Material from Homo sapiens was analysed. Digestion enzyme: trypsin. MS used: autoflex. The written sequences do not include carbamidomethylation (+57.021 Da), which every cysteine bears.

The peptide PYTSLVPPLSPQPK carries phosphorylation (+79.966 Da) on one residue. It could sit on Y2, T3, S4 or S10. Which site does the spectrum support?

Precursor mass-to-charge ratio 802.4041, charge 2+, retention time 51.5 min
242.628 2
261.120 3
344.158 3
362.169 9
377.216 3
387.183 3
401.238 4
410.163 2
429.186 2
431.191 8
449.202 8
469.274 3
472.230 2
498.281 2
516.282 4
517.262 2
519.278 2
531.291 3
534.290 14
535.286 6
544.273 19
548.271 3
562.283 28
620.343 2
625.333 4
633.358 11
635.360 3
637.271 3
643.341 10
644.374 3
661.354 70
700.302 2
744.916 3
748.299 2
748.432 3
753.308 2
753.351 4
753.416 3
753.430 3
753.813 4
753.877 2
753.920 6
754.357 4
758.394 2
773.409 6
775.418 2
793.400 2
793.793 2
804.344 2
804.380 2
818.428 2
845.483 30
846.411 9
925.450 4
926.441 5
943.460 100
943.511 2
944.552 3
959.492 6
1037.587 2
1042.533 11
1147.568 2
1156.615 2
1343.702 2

Ion evidence (b5 at 562.283, b6 at 661.354 and y8 at 943.460) fits S10, not S4. Supporting ion data: b5 at 562.283, b6 at 661.354 and y8 at 943.460. Fit: S10, not T3. Putting the modification on S10 matches b5 at 562.283, b6 at 661.354 and y8 at 943.460; putting it on Y2 does not. Answer: S10 (PYTSLVPPLS[+79.9663]PQPK).

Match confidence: near certain
Peaks accounted for: b2 261.120; b3-H2O 344.158; b3 362.169; internal TSLV 401.238; b4-H2O 431.191; b4 449.202; y4 469.274; y8++ 472.230; a5 534.290; b5-H2O 544.273; b5 562.283; a6 633.358; b6-H2O 643.341; b6 661.354; internal PPLS[+79.9663]PQ 700.302; y7-H3PO4 748.432; p-H3PO4++ 753.416; y13++ 753.877; b7 758.394; p-H2O++ 793.400; y8-H3PO4 845.483; y7 846.411; y8-H2O 925.450; y8-NH3 926.441; y8 943.460; y9-H3PO4 944.552; b10-H3PO4 1037.587; y9 1042.533; y12 1343.702